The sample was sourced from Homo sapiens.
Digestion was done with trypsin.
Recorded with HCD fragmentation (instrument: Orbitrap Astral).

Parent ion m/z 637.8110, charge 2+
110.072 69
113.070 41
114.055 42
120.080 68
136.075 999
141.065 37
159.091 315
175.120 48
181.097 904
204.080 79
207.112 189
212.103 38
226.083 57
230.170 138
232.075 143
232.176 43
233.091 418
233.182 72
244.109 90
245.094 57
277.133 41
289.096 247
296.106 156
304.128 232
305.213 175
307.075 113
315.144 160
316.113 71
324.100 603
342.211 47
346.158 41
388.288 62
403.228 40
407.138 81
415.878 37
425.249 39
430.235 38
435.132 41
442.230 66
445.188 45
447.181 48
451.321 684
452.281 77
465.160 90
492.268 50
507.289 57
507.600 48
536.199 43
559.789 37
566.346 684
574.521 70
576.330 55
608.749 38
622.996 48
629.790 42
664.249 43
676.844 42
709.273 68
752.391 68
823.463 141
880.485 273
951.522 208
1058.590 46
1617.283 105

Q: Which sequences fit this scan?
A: YC[Carbamidomethyl]AGWADK[TMTpro]
Assignment confidence: 98%

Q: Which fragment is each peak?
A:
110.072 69 none
113.070 41 none
114.055 42 none
120.080 68 none
136.075 999 imm. Y
141.065 37 none
159.091 315 imm. W
175.120 48 none
181.097 904 none
204.080 79 internal C[Carbamidomethyl]A-CO
207.112 189 none
212.103 38 none
226.083 57 none
230.170 138 none
232.075 143 internal C[Carbamidomethyl]A
232.176 43 none
233.091 418 none
233.182 72 none
244.109 90 internal GW
245.094 57 none
277.133 41 none
289.096 247 internal C[Carbamidomethyl]AG
296.106 156 a2+
304.128 232 none
305.213 175 whole tag
307.075 113 none
315.144 160 internal AGW
316.113 71 none
324.100 603 b2+
342.211 47 none
346.158 41 none
388.288 62 none
403.228 40 y4-H2O++
407.138 81 none
415.878 37 none
425.249 39 none
430.235 38 none
435.132 41 none
442.230 66 none
445.188 45 none
447.181 48 none
451.321 684 y1+
452.281 77 none
465.160 90 none
492.268 50 none
507.289 57 none
507.600 48 none
536.199 43 none
559.789 37 none
566.346 684 y2+
574.521 70 none
576.330 55 none
608.749 38 none
622.996 48 none
629.790 42 none
664.249 43 none
676.844 42 none
709.273 68 b6+
752.391 68 none
823.463 141 y4+
880.485 273 y5+
951.522 208 y6+
1058.590 46 none
1617.283 105 none

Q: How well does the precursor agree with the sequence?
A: With a calculated m/z of 637.8116, the error comes to -0.9 ppm.

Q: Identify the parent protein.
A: Aldehyde dehydrogenase 1A1 (ALDH1A1, P00352), residues 132 to 139.